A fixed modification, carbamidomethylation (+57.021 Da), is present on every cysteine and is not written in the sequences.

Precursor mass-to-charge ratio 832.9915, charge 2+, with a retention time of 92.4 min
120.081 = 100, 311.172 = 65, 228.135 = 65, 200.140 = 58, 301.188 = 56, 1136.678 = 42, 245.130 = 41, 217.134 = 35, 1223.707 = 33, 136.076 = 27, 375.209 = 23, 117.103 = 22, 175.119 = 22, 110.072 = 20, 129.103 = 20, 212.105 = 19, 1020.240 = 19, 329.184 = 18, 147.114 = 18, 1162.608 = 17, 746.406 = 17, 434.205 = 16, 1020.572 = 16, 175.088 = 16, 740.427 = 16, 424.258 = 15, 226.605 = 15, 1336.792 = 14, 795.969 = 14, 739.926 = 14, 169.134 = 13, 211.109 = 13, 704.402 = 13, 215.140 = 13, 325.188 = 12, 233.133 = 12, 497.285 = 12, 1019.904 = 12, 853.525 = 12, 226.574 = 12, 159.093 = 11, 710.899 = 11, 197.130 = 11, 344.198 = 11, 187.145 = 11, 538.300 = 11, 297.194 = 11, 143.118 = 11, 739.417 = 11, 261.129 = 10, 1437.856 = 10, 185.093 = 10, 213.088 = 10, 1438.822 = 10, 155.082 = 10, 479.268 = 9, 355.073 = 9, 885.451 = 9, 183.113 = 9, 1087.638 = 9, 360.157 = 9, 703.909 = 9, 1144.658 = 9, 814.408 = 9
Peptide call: NLTLSPSVIFGYLLK [99%]
Share of listed intensity explained: 48% | Taxon: Arabidopsis thaliana | Observed mass: 1663.968 Da | Order not fixed by the main ion series: N1-L2, P6-V8, I9-L14
Identified fragments: immonium F (120.081); y_1-H2O (129.103); immonium Y (136.076); y_1 (147.114); SP internal (185.093); LT-CO internal (187.145); LT-H2O internal (197.130); a_2 (200.140); b_2-NH3 (211.109); LT internal (215.140); b_2 (228.135); a_3 (301.188); b_3-H2O (311.172); b_3 (329.184); b_4-H2O (424.258); y_7 (853.525); y_10 (1136.678); y_11 (1223.707); y_12 (1336.792)

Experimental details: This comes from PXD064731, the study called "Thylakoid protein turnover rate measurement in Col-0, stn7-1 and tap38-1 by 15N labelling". The sample was obtained from Arabidopsis thaliana. Proteolysis: trypsin. The mass spectrometer used was Orbitrap Exploris 240, with HCD as the fragmentation method.